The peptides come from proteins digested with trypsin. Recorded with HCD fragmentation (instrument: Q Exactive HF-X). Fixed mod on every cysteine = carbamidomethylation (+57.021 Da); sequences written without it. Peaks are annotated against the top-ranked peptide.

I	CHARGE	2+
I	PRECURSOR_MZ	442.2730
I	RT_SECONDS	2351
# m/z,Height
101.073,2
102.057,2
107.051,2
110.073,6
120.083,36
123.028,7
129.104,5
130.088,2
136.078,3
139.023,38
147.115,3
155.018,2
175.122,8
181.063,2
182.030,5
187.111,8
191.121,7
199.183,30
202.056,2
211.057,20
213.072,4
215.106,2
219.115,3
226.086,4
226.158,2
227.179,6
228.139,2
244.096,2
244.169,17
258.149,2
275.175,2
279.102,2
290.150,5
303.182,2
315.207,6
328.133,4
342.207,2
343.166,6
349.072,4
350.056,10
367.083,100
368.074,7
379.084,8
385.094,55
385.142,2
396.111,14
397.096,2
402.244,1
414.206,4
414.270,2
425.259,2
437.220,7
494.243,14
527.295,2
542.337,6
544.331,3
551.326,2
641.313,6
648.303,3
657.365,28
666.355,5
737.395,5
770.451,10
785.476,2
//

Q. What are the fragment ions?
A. y1 at 147.115; y2 at 244.169; y3 at 315.207; y5 at 542.337; y6 at 657.365; y7 at 770.451; b2 at 227.179; b3 at 342.207; y1-18 at 129.104; y1-17 at 130.088; y2-18 at 226.158; y4-18 at 425.259; b5-18 at 551.326; a2 at 199.183; imm. Q at 101.073

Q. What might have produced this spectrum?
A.
1. LLDVQAPK (confident)

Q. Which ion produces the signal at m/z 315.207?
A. You are looking at y3 at m/z 315.207, which corresponds to the last 3 residues (APK), charge 1+.